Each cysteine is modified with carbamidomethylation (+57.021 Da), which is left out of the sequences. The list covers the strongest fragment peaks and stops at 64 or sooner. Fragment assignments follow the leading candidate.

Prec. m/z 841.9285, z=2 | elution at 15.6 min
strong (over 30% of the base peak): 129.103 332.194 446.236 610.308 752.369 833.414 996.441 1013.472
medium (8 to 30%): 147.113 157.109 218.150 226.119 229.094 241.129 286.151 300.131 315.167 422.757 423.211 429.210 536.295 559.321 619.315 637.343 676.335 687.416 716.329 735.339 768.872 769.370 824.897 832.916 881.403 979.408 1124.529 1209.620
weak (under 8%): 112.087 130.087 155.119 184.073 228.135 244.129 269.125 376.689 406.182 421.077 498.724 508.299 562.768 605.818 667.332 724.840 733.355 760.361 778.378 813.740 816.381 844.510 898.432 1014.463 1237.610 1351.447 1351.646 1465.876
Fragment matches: 112.087 is R-NH3 immonium | 129.103 is y1-H2O | 130.087 is y1-NH3 | 147.113 is y1 | 218.150 is y2 | 228.135 is int(LN) | 229.094 is int(NN) | 244.129 is int(DK) | 269.125 is b2-NH3 | 286.151 is b2 | 300.131 is int(NNA) | 315.167 is y3-NH3 | 332.194 is y3 | 406.182 is b3-NH3 | 423.211 is b3 | 429.210 is y4-NH3 | 446.236 is y4 | 498.724 is b8++ | 508.299 is a4 | 536.295 is b4 | 559.321 is y5 | 562.768 is b9++ | 610.308 is b10-H2O++ | 619.315 is b10++ | 637.343 is b5 | 667.332 is b11-H2O++ | 676.335 is b11++ | 687.416 is y6 | 724.840 is b12-NH3++ | 733.355 is b12++ | 735.339 is b6-NH3 | 752.369 is b6 | 760.361 is b13-NH3++ | 768.872 is b13++ | 832.916 is parent-H2O++ | 833.414 is parent-NH3++ | 979.408 is b8-NH3 | 996.441 is b8 | 1124.529 is b9 | 1209.620 is a10 | 1237.610 is b10
Peptide call: REHLTDEDKLNNAK
Match probability: 99%
Modifications: none
Elemental formula: C69H115N23O26
Theoretical neutral mass: 1681.8384 Da
Backbone bonds with an ion: 11 of 13
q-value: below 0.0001
Order taken from the database: R1-E2, E7-D8

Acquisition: Sample from Mus musculus. Recorded for this sample: fraction: SAX fraction pH 11. Digest: trypsin. The technique used to fragment the peptides was HCD.